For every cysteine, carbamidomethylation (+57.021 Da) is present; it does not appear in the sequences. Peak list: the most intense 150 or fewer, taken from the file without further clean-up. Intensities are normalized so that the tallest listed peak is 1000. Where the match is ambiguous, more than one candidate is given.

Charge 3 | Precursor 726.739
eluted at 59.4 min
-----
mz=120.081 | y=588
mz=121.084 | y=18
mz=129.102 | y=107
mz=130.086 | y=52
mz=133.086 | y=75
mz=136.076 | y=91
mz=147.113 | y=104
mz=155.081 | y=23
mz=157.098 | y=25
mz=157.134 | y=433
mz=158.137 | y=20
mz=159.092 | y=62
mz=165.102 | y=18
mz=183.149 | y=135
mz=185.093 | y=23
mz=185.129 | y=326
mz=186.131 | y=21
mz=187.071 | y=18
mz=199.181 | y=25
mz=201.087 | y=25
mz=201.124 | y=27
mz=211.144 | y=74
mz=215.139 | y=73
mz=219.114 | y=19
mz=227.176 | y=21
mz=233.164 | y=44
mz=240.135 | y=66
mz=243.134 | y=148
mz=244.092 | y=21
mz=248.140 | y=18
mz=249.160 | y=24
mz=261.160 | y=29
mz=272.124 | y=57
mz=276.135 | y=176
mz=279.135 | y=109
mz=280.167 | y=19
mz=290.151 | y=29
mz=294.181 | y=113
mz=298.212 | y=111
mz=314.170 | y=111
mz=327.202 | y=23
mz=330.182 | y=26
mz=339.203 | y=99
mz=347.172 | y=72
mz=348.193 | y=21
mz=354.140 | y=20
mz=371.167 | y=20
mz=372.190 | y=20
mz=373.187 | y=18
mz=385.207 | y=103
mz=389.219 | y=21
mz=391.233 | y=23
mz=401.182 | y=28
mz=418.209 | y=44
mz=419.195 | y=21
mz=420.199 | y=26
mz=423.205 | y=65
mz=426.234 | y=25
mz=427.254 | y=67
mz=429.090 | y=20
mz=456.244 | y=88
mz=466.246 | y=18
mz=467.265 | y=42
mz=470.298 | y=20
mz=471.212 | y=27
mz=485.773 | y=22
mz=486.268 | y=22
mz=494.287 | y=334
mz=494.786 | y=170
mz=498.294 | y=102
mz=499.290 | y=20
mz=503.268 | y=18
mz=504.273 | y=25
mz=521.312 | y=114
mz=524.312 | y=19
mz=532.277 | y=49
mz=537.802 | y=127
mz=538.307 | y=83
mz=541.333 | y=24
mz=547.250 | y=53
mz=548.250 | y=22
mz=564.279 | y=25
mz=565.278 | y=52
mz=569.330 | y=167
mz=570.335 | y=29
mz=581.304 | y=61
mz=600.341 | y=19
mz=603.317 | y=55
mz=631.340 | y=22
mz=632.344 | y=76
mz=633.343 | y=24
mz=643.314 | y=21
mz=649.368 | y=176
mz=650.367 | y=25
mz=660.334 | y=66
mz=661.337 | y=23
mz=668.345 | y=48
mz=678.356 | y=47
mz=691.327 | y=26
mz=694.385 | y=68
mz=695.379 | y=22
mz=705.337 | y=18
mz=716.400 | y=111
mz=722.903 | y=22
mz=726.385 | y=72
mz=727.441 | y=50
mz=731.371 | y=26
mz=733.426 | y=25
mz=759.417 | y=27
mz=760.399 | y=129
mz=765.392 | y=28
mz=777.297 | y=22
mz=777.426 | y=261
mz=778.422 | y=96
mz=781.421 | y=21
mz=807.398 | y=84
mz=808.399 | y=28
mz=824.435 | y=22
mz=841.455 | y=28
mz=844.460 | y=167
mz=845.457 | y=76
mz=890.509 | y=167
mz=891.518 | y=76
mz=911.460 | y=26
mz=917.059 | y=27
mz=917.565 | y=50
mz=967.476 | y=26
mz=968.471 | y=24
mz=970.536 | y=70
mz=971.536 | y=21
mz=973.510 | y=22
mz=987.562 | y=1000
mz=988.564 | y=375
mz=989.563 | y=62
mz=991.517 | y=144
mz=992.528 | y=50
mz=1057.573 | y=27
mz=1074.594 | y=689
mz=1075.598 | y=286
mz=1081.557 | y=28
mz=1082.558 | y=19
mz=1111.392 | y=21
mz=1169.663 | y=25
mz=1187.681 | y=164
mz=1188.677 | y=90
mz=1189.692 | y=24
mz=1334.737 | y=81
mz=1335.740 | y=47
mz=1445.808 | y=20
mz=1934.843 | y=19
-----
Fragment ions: 120.081 F immonium; 121.084 F immonium+i; 129.102 y1-18; 130.086 y1-17; 147.113 y1; 157.098 int SP-28; 157.134 a2; 158.137 a2+i; 183.149 int PL-28; 185.093 int SP; 185.129 b2; 186.131 b2+i; 199.181 int IL-28; 201.087 int EA; 201.124 int LS; 211.144 int PL; 215.139 int LE-28; 219.114 int AF; 227.176 int IL; 243.134 int LE; 248.140 int FQ-28; 261.160 y4(2+); 272.124 int EAA; 276.135 int FQ; 290.151 int AAF; 294.181 y2; 298.212 b3; 314.170 int LEA; 330.182 int FLS-18; 339.203 int PLQ; 347.172 int AFQ; 348.193 int FLS; 371.167 int QQN; 385.207 int LEAA; 389.219 y6(2+); 418.209 int AAFQ; 419.195 int EAAF; 423.205 int FQF; 426.234 int SPLQ; 427.254 b4; 467.265 int PLQQ; 470.298 a5; 485.773 y8-17(2+); 494.287 y8(2+); 494.786 y8(2+)+i; 498.294 b5; 521.312 y4; 537.802 y9(2+); 538.307 y9(2+)+i; 541.333 a6; 569.330 b6; 570.335 b6+i; 581.304 int PLQQN; 632.344 y5-17; 633.343 y5-17+i; 649.368 y5; 650.367 y5+i; 694.385 int PLQQNL; 716.400 b7; 722.903 y12-18(2+); 760.399 y6-17; 777.426 y6; 778.422 y6+i; 844.460 b8; 845.457 b8+i; 890.509 y7; 891.518 y7+i; 970.536 y8-17; 971.536 y8-17+i; 973.510 b9-18; 987.562 y8; 988.564 y8+i; 989.563 y8+2i; 991.517 b9; 992.528 b9+i; 1057.573 y9-17; 1074.594 y9; 1075.598 y9+i; 1169.663 y10-18; 1187.681 y10; 1188.677 y10+i; 1334.737 y11; 1335.740 y11+i
First choice: AILEAAFQFLSPLQQNLFK, probability 0.99
Molecular formula: C104H160N24O27 | Theoretical neutral mass: 2177.1885 Da | Bond coverage: 16 of 18 | Protein: UDP-glucose:glycoprotein glucosyltransferase 1 (UGGT1, Q9NYU2) | Residues: 101-119 | Protein's organism: Homo sapiens | Neutral mass: 2177.195 Da | Residues whose order the peaks leave open: A1-I2, N16-L17

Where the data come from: The material is from Homo sapiens. The spectra were recorded with HCD fragmentation.